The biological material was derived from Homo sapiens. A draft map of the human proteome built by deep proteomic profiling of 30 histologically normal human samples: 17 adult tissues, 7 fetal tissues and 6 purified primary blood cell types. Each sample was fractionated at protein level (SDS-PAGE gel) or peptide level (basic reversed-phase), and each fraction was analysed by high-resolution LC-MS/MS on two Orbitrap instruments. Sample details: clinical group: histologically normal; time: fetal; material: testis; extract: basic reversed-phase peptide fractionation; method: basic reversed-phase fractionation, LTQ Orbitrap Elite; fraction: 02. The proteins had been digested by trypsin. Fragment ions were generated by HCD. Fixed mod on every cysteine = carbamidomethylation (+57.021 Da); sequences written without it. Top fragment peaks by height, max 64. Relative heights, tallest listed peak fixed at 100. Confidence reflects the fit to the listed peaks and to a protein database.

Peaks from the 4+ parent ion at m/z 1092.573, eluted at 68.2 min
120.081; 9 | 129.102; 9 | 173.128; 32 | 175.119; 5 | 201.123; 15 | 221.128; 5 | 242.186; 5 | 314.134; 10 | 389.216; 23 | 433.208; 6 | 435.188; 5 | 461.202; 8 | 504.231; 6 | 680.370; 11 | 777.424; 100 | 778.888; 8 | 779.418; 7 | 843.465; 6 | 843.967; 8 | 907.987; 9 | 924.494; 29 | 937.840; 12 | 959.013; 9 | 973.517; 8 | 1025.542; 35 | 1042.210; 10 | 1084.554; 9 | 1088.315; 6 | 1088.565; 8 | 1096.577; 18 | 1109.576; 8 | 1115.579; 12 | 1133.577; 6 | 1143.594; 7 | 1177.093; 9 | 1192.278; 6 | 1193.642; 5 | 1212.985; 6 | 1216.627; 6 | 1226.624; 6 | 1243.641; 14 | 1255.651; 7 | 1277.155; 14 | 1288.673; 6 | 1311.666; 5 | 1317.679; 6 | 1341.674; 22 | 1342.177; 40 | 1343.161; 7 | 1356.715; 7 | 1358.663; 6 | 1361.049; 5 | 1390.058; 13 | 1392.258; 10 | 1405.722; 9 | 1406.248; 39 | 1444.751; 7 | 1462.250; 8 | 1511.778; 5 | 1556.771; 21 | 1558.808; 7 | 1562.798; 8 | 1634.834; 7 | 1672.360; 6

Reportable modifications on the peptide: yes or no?
The answer is no.

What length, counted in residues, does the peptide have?
Its length is 40 residues.

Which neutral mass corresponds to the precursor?
The m/z less the proton mass (1.00728), all multiplied by 4, is 4366.263 Da.

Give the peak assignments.
* 175.119 = y1 +R
* 680.370 = y6
* 777.424 = y7 +P
* 389.216 = y7(2+)
* 924.494 = y8 +F
* 1025.542 = y9 +T
* 1096.577 = y10 +A
* 1243.641 = y11 +F
* 1358.663 = y12 +D
* 1556.771 = y14 +PT
* 778.888 = y14(2+)
* 1133.577 = y21(2+)
* 1177.093 = y22(2+) +S
* 1226.624 = y23(2+) +V
* 1277.155 = y24(2+) +T
* 1341.674 = y25(2+) +E
* 1405.722 = y26(2+) +K
* 1462.250 = y27(2+) +L
* 1511.778 = y28(2+) +V
* 1255.651 = y34(3+)
* 1288.673 = y35(3+) +V
* 201.123 = b2 +SL
* 504.231 = b5 +SDT
* 973.517 = b9
* 1216.627 = b11 +KD
* 1444.751 = b13 +EV
* 779.418 = b14(2+) +L
* 843.465 = b15(2+) +K
* 907.987 = b16(2+) +E
* 1115.579 = b20(2+)
* 1193.642 = b21(2+) +R
* 1356.715 = b25(2+)
* 1406.248 = b26(2+) +V
* 937.840 = b26(3+)
* 1562.798 = b29(2+) +PTD
* 1042.210 = b29(3+)
* 1311.666 = b37(3+)
* 173.128 = a2
* 1088.315 = prec-NH3(4+)
* 242.186 = int. KL
* 314.134 = int. PTD
* 433.208 = int. TFPS
* 435.188 = int. TDFA
* 461.202 = int. PTDF
* 120.081 = F immonium
* 843.967 = b15(2+) 13C
* 1088.565 = prec-NH3(4+) 13C
* 1342.177 = y25(2+) 13C

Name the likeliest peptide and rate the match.
SLSDTVEKLKDEVLKETVSQRPGATVPTDFATFPSSAFLR
Estimated probability: 0.99
Competing matches: none

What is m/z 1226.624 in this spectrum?
At m/z 1226.624 the ion is y23(2+), which denotes the last 23 residues (VSQRPGATVPTDFATFPSSAFLR), charge 2+.